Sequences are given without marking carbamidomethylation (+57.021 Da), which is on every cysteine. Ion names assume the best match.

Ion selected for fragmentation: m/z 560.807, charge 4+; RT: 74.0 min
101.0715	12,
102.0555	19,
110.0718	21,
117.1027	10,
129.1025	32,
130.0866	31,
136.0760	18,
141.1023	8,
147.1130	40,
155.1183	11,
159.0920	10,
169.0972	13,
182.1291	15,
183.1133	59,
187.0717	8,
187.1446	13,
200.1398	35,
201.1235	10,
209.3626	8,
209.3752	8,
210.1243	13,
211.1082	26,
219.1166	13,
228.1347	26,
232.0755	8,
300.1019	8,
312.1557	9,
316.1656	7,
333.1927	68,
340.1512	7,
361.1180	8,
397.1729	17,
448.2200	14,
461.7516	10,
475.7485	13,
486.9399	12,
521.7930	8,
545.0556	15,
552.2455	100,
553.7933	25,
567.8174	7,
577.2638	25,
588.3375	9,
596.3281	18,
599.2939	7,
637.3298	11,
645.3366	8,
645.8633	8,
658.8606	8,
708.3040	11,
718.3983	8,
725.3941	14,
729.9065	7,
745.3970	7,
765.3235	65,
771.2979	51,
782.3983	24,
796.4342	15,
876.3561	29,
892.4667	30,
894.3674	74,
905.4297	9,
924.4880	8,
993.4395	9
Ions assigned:
mz,ion
147.11,y1
588.34,y5
725.39,y6
796.43,y7
924.49,y8
567.82,y10(2+)
596.33,y11(2+)
645.86,y12(2+)
729.91,y14(2+)
486.94,y14(3+)
645.34,b5
782.40,b6
475.75,b8(2+)
553.79,b10(2+)
658.86,b12(2+)
637.33,b17(3+)
129.10,y1-H2O
130.09,y1-NH3
183.11,b2-CH4SO
312.16,b3-CH4SO
718.40,b6-CH4SO
219.12,a2
228.13,internal AVG
101.07,imm(Q)
102.06,imm(E)
110.07,imm(H)
Peptide candidates:
- M[Oxidation]VELRHPAVGPIQAHQEALK (near certain)
Mods: oxidation on M1
Calculated mass: 2239.1896 Da
Explained intensity: 37%
Neutral mass: 2239.199 Da

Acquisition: The sample under study is from Homo sapiens. The sample: material: stimulated saliva; extract: LysC and trypsin digest; method: nano-LC C18 reversed phase, Q Exactive HF, top12 DDA HCD. Cleaved with trypsin. Fragmentation was done with HCD.